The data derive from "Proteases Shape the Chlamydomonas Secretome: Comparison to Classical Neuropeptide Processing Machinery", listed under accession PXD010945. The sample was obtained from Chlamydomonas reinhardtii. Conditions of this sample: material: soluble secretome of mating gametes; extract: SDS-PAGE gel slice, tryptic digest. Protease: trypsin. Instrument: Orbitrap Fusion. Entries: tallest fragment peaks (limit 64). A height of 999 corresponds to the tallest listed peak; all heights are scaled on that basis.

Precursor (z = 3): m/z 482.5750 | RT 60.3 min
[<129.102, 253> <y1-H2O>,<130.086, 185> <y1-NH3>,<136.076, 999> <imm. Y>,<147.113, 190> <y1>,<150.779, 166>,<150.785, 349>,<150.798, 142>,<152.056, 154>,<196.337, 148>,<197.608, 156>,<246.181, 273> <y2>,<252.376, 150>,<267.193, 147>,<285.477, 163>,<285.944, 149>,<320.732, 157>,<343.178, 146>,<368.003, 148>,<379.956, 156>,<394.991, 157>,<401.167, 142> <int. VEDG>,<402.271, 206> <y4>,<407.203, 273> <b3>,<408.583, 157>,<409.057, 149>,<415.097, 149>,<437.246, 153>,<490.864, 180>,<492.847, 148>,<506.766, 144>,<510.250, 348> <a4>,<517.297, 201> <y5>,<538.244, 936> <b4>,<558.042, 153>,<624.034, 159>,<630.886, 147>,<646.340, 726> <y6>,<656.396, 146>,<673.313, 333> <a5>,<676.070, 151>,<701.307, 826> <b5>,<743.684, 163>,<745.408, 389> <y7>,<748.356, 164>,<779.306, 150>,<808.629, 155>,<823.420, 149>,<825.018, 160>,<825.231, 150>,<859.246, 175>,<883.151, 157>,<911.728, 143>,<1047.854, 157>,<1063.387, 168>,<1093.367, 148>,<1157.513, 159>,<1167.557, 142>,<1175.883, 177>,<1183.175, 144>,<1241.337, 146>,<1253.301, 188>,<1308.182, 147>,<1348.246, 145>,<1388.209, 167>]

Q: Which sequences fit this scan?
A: RYSMYVEDGVVK
Estimated probability: 0.99

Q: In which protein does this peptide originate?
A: Glutaredoxin-dependent peroxiredoxin (CHLRE_01g014350v5, A8HPG8), residues 160 to 171.